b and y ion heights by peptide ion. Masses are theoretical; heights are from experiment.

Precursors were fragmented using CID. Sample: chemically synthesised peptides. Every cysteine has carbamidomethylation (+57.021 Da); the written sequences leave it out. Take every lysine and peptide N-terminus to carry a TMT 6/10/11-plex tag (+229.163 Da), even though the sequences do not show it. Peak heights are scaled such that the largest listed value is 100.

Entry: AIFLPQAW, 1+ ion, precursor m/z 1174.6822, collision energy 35
414.291[27%] <b2>
501.246[7%] <y4>
561.360[64%] <b3>
614.330[2%] <y5>
674.444[100%] <b4>
771.497[1%] <b5>
899.555[11%] <b6>
970.592[22%] <b7>

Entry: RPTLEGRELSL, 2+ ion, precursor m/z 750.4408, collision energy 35
386.271[34%] <b1>
413.753[4%] <b5++>
442.264[1%] <b6++>
520.314[14%] <b7++>
584.372[18%] <b3>
617.362[2%] <y5>
641.377[24%] <b9++>
674.383[71%] <y6>
684.893[66%] <b10++>
697.456[7%] <b4>
803.426[3%] <y7>
826.498[58%] <b5>
883.520[4%] <b6>
916.510[3%] <y8>
1017.557[1%] <y9>
1114.610[100%] <y10>

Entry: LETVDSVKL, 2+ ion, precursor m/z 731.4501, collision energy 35
343.254[5%] <b1>
472.297[12%] <b2>
489.360[10%] <y2>
495.805[17%] <y7++>
560.327[20%] <y8++>
573.345[7%] <b3>
588.428[2%] <y3>
665.903[100%] <b8++>
672.413[7%] <b4>
675.460[61%] <y4>
787.440[34%] <b5>
790.487[10%] <y5>
874.472[5%] <b6>
889.556[5%] <y6>
973.540[7%] <b7>
990.603[12%] <y7>
1119.646[10%] <y8>